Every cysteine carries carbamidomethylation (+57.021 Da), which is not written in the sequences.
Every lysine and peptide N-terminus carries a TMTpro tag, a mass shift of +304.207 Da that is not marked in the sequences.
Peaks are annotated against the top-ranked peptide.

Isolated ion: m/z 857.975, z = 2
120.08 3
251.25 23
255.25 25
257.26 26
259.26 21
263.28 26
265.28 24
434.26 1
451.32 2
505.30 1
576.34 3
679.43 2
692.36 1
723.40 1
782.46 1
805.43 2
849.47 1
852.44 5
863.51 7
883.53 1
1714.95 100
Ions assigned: {"451.32": "y1 +K", "679.43": "y3 +VE", "863.51": "y5 +PS", "434.26": "b1 +E", "505.30": "b2 +A", "576.34": "b3 +A", "723.40": "b4 +F", "852.44": "b5 +E", "849.47": "precursor-NH3^2+", "1714.95": "precursor", "120.08": "F immonium"}
Call: EAAFEPSVEK - fairly high, 90%
Molecular formula: C65[13C]14H125N13[15N]4O24; Matched intensity: 46%; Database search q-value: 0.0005; From protein: Growth hormone-inducible transmembrane protein (Ghitm, G3HLR4); Protein's organism: Cricetulus griseus; Stretches of unproven order: P6-S7, V8-E9

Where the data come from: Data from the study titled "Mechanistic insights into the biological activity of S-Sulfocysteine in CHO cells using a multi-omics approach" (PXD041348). The sample derives from Cricetulus griseus. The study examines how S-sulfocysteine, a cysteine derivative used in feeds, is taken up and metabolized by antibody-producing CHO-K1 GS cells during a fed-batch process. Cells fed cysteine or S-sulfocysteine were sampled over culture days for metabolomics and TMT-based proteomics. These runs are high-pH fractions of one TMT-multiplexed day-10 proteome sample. Sample conditions: run type: fraction series; strain: CHO-K1 GS; material: cells; extract: tryptic peptides, high pH reversed-phase fraction; fraction: fraction 2. Protease: trypsin. Recorded on timsTOF Pro.